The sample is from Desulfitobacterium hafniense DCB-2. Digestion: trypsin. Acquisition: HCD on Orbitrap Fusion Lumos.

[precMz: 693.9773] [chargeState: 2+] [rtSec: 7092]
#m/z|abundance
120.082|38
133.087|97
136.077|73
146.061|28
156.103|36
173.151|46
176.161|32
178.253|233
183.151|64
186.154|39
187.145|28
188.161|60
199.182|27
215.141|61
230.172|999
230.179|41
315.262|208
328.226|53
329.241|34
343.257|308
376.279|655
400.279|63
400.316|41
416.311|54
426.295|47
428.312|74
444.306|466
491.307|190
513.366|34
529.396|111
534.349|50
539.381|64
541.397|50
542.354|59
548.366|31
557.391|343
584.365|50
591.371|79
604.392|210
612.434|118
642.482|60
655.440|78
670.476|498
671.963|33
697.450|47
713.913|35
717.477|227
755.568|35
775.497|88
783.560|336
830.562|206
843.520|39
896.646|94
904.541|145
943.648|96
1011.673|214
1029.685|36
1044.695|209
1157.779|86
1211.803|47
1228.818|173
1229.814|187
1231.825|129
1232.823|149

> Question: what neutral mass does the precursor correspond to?
1385.940 Da, where the mass equals 2 times (m/z − 1.00728).

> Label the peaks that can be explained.
230.172 is tag ion, 376.279 is y1, 670.476 is b4, 444.306 is b2, 557.391 is b3, 783.560 is b5, 343.257 is b1, 717.477 is y4, 1011.673 is b7, 604.392 is y3, 1044.695 is y7, 315.262 is a1, 830.562 is y5, 491.307 is y2, 529.396 is a3, 943.648 is y6, 896.646 is b6, 539.381 is b3-18, 215.141 is int. TI, 642.482 is a4, 416.311 is a2, 328.226 is int. TIL, 426.295 is b2-18, 755.568 is a5, 187.145 is int. TI-28

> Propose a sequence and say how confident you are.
{"[+229.1629]-LTILLLDK[+229.1629]": "99%"}

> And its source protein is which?
Adenylyltransferase (Dhaf_2449, B8FU63), residues 122 to 129.

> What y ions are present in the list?
y1, y2, y3, y4, y5, y6 and y7.

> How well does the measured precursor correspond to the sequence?
A theoretical m/z of 693.9704 puts the error at +9.9 ppm.